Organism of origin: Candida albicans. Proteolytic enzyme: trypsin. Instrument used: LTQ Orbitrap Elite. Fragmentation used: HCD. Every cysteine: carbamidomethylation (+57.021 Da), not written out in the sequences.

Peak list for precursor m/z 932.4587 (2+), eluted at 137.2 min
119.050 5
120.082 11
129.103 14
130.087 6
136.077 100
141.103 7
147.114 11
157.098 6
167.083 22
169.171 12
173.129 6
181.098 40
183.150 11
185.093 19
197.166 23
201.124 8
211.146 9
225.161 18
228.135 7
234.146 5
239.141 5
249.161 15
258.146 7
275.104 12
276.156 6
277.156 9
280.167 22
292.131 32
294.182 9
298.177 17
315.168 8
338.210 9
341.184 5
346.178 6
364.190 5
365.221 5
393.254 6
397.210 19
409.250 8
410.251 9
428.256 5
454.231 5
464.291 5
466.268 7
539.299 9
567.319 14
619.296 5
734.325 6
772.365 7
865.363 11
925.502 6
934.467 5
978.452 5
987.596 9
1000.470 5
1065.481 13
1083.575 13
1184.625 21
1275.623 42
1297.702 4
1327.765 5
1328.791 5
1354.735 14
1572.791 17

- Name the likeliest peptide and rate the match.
  YQPSLPISIMDDIDEK [confident, 99%]

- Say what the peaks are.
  {"129.103": "y1-H2O+", "130.087": "y1-NH3+", "136.077": "Imm-Y", "147.114": "y1+", "258.146": "y2-H2O+", "275.104": "b2-NH3+", "276.156": "y2+", "280.167": "internal PSL-H2O", "292.131": "b2+", "298.177": "internal PSL", "619.296": "y5+", "734.325": "y6+", "865.363": "y7+", "978.452": "y8+", "1065.481": "y9+", "1275.623": "y11+", "1572.791": "y14+"}

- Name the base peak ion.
  Ion: Imm-Y. m/z: 136.077. Corresponds to the immonium ion of tyrosine.

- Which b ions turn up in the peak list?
  b2.